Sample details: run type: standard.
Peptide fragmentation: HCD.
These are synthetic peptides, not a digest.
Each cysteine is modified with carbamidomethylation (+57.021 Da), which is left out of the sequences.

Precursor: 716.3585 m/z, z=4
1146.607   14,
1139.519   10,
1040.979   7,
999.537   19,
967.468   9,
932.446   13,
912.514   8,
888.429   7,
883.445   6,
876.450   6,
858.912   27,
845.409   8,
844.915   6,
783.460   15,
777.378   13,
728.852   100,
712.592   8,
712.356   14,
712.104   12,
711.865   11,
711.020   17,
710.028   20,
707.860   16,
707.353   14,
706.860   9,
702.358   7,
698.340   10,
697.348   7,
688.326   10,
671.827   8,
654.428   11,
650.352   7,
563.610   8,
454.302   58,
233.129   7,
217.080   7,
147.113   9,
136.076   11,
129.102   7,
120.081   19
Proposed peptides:
  LNLHPRDYFDANPYFSEESLPPIK [0.90]
Modified residues: none
Elemental formula: C133H192N32O39
Residues whose order the peaks leave open: L1-A11, S16-E17, E18-L20, P21-I23
Peak annotations:
1146.607   14 y10,
1139.519   10 b19-H2O 2+,
1040.979   7 ?,
999.537   19 y9,
967.468   9 ?,
932.446   13 b15 2+,
912.514   8 ?,
888.429   7 ?,
883.445   6 ?,
876.450   6 ?,
858.912   27 b14 2+,
845.409   8 y15-NH3 2+,
844.915   6 y15-H2O 2+,
783.460   15 y7,
777.378   13 b13 2+,
728.852   100 b12 2+,
712.592   8 ?,
712.356   14 p-NH3 4+ M+1,
712.104   12 p-NH3 4+,
711.865   11 ?,
711.020   17 ?,
710.028   20 ?,
707.860   16 ?,
707.353   14 ?,
706.860   9 ?,
702.358   7 ?,
698.340   10 ?,
697.348   7 ?,
688.326   10 ?,
671.827   8 b11 2+,
654.428   11 ?,
650.352   7 ?,
563.610   8 ?,
454.302   58 y4,
233.129   7 ?,
217.080   7 internal-SE,
147.113   9 y1,
136.076   11 Imm-Y,
129.102   7 y1-H2O,
120.081   19 Imm-F